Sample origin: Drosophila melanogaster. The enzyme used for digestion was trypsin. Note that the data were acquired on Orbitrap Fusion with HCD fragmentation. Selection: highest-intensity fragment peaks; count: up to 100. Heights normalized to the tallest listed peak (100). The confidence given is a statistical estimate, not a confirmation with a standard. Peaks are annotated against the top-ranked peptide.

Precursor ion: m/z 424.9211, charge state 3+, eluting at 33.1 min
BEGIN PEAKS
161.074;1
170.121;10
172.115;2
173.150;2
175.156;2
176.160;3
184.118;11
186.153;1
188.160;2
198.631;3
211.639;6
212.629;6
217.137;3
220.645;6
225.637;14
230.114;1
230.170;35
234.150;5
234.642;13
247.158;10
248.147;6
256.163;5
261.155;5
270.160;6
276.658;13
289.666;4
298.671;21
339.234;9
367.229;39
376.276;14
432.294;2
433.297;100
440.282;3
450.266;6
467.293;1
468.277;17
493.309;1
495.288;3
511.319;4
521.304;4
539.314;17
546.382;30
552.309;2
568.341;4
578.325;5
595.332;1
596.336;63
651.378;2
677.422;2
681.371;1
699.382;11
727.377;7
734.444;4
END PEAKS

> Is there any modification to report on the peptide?
Yes, record a TMT 6/10/11-plex tag on the N-terminus and a TMT 6/10/11-plex tag on K8.

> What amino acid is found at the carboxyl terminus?
Lysine (K)

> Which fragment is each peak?
mz,ion
376.276,y(1)
433.297,y(2)
546.382,y(3)
677.422,y(4)
734.444,y(5)
367.229,b(1)
184.118,b(1)^2+
468.277,b(2)
234.642,b(2)^2+
539.314,b(3)
270.160,b(3)^2+
596.336,b(4)
298.671,b(4)^2+
727.377,b(5)
450.266,b(2)-H2O
225.637,b(2)-H2O^2+
521.304,b(3)-H2O
261.155,b(3)-H2O^2+
578.325,b(4)-H2O
289.666,b(4)-H2O^2+
339.234,a(1)
440.282,a(2)
511.319,a(3)
568.341,a(4)
699.382,a(5)
230.114,internal-TAG
230.170,cleaved tag

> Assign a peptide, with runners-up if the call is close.
[+229.1629]-HTAGMLGK[+229.1629] 99%